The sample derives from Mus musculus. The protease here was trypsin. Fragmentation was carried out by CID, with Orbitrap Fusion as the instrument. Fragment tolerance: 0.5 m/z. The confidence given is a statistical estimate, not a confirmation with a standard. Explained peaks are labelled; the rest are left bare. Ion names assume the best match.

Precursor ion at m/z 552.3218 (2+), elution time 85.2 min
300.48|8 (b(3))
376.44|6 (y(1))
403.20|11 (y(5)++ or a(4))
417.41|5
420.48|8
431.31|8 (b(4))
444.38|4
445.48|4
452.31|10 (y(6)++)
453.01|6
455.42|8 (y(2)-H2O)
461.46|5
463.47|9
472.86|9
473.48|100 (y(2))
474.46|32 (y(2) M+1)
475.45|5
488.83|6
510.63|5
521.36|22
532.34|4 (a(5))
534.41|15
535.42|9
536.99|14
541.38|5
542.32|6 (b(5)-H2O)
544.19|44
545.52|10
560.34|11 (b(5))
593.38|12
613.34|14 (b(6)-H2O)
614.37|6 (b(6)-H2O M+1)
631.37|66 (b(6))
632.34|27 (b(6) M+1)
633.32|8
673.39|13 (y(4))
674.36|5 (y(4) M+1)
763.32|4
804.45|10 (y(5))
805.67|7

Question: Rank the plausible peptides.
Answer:
1) SLVMEAPK[TMT6plex] [0.99]

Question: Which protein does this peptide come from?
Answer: Delta-sarcoglycan (Sgcd, P82347), residues 198 to 205.